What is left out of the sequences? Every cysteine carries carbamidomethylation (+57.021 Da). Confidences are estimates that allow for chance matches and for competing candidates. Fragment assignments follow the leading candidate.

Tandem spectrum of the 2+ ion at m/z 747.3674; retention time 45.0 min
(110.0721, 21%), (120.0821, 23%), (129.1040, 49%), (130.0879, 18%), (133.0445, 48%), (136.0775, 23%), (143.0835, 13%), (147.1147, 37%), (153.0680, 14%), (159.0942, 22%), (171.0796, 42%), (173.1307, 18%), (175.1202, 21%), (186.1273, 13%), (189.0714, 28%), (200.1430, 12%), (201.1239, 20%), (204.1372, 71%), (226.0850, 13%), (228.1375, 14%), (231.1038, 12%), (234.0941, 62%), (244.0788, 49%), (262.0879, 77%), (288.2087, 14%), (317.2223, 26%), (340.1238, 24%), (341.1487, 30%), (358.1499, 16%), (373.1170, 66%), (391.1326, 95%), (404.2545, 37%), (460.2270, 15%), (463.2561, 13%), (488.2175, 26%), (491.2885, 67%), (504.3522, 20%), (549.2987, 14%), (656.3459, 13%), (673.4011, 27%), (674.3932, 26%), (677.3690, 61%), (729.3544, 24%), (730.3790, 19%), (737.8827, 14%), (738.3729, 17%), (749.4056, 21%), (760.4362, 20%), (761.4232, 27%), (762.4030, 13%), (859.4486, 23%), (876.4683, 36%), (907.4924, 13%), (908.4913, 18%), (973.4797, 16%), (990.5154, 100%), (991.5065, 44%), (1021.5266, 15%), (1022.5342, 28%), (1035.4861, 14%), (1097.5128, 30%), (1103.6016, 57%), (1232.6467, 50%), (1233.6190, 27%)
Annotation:
147.1147	y1
204.1372	y2
317.2223	y3
404.2545	y4
491.2885	y5
677.3690	y6
876.4683	y8
990.5154	y9
1103.6016	y10
1232.6467	y11
262.0879	b2
391.1326	b3
129.1040	y1-H2O
130.0879	y1-NH3
186.1273	y2-H2O
859.4486	y8-NH3
973.4797	y9-NH3
244.0788	b2-H2O
373.1170	b3-H2O
133.0445	a1
234.0941	a2
173.1307	int(SL-CO)
200.1430	int(LN-CO)
201.1239	int(SL)
228.1375	int(LN)
159.0942	imm. W
ID: CTELNQAWSSLGK (firm, 99%)
PTMs: only the fixed ones | Elemental formula: C63H100N18O22S | Explained intensity: 59% | Bond coverage: 10 of 12 | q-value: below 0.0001

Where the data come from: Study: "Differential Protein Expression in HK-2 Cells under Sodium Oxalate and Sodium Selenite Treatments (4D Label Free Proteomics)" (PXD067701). The material is from Homo sapiens. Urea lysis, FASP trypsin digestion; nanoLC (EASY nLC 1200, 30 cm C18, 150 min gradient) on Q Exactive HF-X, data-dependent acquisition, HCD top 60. Experimental condition: strain: HK-2; material: cells; treatment: sodium oxalate. The sample was digested using trypsin. These are HCD spectra.